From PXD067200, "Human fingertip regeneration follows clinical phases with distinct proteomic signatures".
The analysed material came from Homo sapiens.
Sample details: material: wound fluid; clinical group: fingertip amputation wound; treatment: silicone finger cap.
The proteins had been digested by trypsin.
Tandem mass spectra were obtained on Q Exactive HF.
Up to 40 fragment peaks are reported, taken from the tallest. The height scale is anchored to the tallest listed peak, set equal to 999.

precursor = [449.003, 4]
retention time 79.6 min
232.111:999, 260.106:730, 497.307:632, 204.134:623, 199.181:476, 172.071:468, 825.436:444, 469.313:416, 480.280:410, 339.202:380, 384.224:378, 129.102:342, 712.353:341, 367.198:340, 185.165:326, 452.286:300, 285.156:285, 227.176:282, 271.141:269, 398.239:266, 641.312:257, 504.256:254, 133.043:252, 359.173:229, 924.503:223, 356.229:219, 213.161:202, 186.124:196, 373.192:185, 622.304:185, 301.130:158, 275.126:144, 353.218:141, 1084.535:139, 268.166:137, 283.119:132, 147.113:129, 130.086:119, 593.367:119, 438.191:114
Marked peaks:
147.113: y1
204.134: y2
504.256: y4
641.312: y5
712.353: y6
825.436: y7
924.503: y8
1084.535: y9
227.176: b2
398.239: b4
497.307: b5
129.102: y1-H2O
130.086: y1-NH3
186.124: y2-H2O
480.280: b5-NH3
593.367: b6-NH3
199.181: a2
469.313: a5
271.141: internal-GNV
285.156: internal-LGN
359.173: internal-VC(+57.02)V
373.192: internal-LVC(+57.02)
384.224: internal-LGNV
438.191: internal-HH(+15.99)F
133.043: imm C(cam)
Best candidate: LLGNVLVC(+57.02)VLAHH(+15.99)FGK [low]